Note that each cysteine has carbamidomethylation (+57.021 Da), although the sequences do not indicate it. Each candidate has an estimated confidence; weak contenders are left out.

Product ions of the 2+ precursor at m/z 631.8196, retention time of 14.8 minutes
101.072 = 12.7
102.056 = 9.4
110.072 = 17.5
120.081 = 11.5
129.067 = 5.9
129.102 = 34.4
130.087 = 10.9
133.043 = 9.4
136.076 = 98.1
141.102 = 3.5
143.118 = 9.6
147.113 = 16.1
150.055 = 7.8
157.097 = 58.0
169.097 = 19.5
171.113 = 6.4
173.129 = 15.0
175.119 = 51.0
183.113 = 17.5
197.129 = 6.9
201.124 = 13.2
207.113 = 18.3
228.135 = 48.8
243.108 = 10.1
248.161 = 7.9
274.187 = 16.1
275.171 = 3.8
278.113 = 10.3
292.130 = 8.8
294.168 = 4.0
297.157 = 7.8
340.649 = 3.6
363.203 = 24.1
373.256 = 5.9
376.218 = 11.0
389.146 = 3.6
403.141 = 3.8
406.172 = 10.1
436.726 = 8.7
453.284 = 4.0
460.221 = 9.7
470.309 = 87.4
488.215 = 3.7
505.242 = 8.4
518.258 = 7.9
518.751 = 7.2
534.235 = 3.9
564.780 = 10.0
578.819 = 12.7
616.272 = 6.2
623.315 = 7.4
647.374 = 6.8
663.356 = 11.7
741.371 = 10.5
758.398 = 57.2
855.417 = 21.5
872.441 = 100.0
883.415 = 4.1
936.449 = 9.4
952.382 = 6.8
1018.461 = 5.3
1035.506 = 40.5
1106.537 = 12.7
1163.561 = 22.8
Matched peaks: y1 = 175.119 | y2 = 274.187 | y3 = 373.256 | y4 = 470.309 | y6 = 758.398 | y7 = 872.441 | y7^2 = 436.726 | y8 = 1035.506 | y8^2 = 518.258 | y9 = 1106.537 | y10 = 1163.561 | b2 = 157.097 | b3 = 228.135 | b5 = 505.242 | y4-17 = 453.284 | y6-17 = 741.371 | y7-17 = 855.417 | b5-17 = 488.215 | b6-17 = 616.272 | a2 = 129.102 | internal GA = 129.067 | internal PV = 197.129 | internal NQ = 243.108 | internal YN = 278.113 | internal GAY = 292.130 | internal NQC = 403.141 | internal YNQ = 406.172 | imm Q = 101.072 | imm C(cam) = 133.043 | imm Y = 136.076
Putative peptide: VGAYNQCPVVR 99%
Mods: only the fixed ones
Molecular formula: C54H87N17O16S
Theoretical neutral mass: 1261.6237 Da
Precursor error: +0.7 ppm
Explained intensity: 70%
Backbone bonds with an ion: 9 of 10
From protein: GH3 domain-containing protein (GHDC, Q8N2G8)
Taxon: Homo sapiens
Order taken from the database: Q6-C7

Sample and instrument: Taxonomy: Homo sapiens. Peptides were fragmented with HCD.